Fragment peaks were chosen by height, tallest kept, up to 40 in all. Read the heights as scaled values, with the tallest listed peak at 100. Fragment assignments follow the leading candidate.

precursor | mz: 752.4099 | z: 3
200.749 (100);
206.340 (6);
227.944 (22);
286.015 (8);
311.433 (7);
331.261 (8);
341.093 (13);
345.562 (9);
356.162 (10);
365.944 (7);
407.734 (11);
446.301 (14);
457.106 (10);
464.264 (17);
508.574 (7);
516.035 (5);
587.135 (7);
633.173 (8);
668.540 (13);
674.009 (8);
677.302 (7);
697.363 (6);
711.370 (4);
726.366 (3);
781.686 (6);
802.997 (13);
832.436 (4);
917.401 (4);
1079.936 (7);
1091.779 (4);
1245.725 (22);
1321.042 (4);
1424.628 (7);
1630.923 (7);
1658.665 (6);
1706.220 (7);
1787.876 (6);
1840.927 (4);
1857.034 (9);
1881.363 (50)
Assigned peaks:
- 711.370: y12^2
- 464.264: y8-H2O^2
Peptide call: LLDHILQPTMFEDIKEIAK selected as M+1 40%
Neutral mass: 2254.208 Da (M+1 peak)

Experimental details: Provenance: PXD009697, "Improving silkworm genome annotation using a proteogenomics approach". Material from Bombyx mori was analysed. Protease for the digest: trypsin. Acquisition instrument: LTQ Orbitrap.